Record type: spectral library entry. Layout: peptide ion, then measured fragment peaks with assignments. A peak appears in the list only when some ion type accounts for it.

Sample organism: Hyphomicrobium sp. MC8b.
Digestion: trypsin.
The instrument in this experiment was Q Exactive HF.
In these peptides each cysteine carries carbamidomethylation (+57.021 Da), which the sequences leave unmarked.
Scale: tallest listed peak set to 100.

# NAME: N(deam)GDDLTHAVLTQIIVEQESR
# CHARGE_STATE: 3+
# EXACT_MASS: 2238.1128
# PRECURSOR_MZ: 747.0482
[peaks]
158.092:9 "y1-NH3"
173.056:4 "b2"
175.119:23 "y1"
185.165:15 "internal-VL-CO"
187.144:8 "internal-LT-CO"
197.128:14 "internal-LT-H2O"
199.180:8 "internal-II-CO"
201.123:8 "internal-DL-CO"
209.103:7 "internal-HA"
212.103:13 "internal-TQ-H2O"
213.160:10 "internal-VL"
214.155:8 "internal-QI-CO"
215.140:12 "internal-LT"
227.175:8 "internal-II"
229.119:8 "internal-DL"
230.114:26 "internal-TQ"
239.114:4 "internal-TH"
240.097:13 "internal-EQ-H2O"
242.150:4 "internal-QI"
245.125:7 "y2-NH3"
258.108:9 "internal-EQ"
262.151:38 "y2"
288.083:8 "b3"
308.171:3 "internal-HAV"
310.149:3 "internal-THA"
343.198:8 "internal-LTQ"
391.195:13 "y3"
413.172:7 "b8²⁺"
501.242:3 "y4-H2O"
502.229:10 "y4-NH3"
519.252:42 "y4"
560.764:9 "b11-H2O²⁺"
569.774:6 "b11²⁺"
630.285:11 "y5-H2O"
648.294:58 "y5"
736.289:9 "b7-H2O"
754.299:19 "b7"
807.327:7 "b8-H2O"
825.337:54 "b8"
843.428:4 "y7-NH3"
860.448:100 "y7"
896.413:6 "a9"
906.397:8 "b9-H2O"
924.406:79 "b9"
973.532:43 "y8"
1019.477:6 "b10-H2O"
1037.488:38 "b10"
1101.590:7 "y9"
1120.529:28 "b11-H2O"
1138.544:8 "b11"
1248.589:16 "b12-H2O"
1266.605:24 "b12"
1379.679:8 "b13"
Estimated probability: 99%

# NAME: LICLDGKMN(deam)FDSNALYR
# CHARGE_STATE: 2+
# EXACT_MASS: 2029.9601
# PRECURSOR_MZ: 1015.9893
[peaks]
175.119:28 "y1"
186.124:8 "internal-GK"
199.180:45 "a2"
227.176:26 "b2"
246.127:46 "internal-IC-CO"
274.121:26 "internal-IC"
338.181:7 "y2"
387.206:60 "b3"
389.148:42 "internal-CLD"
522.303:5 "y4"
615.315:5 "b5"
619.316:5 "y5-NH3"
708.834:7 "y12²⁺"
723.378:83 "y6"
838.401:10 "y7"
902.897:15 "y15²⁺"
903.400:20 "y15²⁺ iso1"
985.469:64 "y8"
1100.498:45 "y9"
1231.538:100 "y10"
1359.624:21 "y11"
1416.659:81 "y12"
1531.667:49 "y13"
1644.748:19 "y14"
1645.759:24 "y14 iso1"
Estimated probability: 99%

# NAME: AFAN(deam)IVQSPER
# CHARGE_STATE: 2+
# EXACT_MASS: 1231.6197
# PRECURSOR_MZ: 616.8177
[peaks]
86.097:35 "Imm-L/I"
101.071:3 "Imm-Q"
112.087:4 "Imm-R-NH3"
120.081:100 "Imm-F"
129.112:2 "Imm-R"
158.092:5 "y1-NH3"
175.119:37 "y1"
185.165:4 "internal-IV-CO"
187.071:3 "internal-AN(deam)"
191.118:96 "a2"
201.124:13 "internal-N(deam)I-CO"
213.159:4 "internal-IV"
219.113:62 "b2"
227.102:8 "internal-PE"
228.135:4 "internal-VQ"
229.117:5 "internal-N(deam)I"
272.136:3 "b3-H2O"
290.149:11 "b3"
300.155:15 "internal-AN(deam)I"
334.139:13 "internal-FAN(deam)"
384.187:18 "y3-NH3"
401.214:14 "y3"
405.176:14 "b4"
471.220:3 "y4-NH3"
488.246:26 "y4"
598.291:9 "y5-H2O"
715.373:56 "y6"
828.454:31 "y7"
943.481:24 "y8"
1014.516:39 "y9"
Estimated probability: 99%